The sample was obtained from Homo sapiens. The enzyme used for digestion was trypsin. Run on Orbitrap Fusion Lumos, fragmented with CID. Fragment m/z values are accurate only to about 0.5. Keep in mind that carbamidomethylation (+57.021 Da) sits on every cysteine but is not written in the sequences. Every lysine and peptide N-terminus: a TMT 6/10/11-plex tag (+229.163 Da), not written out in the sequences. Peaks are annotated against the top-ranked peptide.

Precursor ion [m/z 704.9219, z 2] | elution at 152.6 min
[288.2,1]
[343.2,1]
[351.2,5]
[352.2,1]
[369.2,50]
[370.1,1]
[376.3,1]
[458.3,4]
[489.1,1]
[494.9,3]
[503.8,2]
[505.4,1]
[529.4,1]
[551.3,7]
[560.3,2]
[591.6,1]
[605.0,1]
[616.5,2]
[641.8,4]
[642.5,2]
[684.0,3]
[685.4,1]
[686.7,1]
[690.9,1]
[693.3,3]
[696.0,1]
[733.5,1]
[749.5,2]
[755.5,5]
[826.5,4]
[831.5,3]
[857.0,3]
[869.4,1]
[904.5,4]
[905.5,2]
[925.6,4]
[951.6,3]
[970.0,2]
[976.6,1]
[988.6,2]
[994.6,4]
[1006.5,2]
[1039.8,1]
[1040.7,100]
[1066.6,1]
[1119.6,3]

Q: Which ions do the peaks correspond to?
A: y3-H2O 351.2 | y3 369.2 | y3 isotope 370.1 | b2 458.3 | b4 642.5 | y7-H2O 749.5 | b5 755.5 | b6 826.5 | b7 925.6 | y9 951.6 | b8 1040.7 | b9-H2O 1119.6

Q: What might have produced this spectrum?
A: IDALLAVDPPR [99%]

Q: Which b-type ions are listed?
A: b2, b4, b5, b6, b7 and b8.

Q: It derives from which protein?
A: Motor neuron and pancreas homeobox protein 1 (MNX1, P50219), residues 9 to 19.

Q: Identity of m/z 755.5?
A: That's b5 at m/z 755.5, in other words the first 5 residues (IDALL), charge 1+.